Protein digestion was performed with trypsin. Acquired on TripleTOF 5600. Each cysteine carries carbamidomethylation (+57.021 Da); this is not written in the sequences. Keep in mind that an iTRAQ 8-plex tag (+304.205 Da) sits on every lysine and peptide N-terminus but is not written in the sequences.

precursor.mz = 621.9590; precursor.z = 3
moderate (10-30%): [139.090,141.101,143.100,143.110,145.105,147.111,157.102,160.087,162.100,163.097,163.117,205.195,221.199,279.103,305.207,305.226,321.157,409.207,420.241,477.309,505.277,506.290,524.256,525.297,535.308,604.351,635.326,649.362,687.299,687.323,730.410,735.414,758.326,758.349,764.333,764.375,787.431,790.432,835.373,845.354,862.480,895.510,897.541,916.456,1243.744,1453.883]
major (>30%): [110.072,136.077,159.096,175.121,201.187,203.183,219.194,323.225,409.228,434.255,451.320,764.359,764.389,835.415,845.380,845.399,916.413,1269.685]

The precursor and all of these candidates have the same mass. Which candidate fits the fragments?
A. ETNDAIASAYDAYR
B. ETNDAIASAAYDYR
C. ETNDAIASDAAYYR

Final answer: A, ETNDAIASAYDAYR.

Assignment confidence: 0.99
Explained peaks:
- y1, 175.121
- y3, 409.228
- y4, 524.256
- y5, 687.299
- y6, 758.349
- y7, 845.380
- y8, 916.413
- b1, 434.255
- b2, 535.308
- b4, 764.375
- b5, 835.415
- y2-NH3, 321.157
- immonium Y, 136.077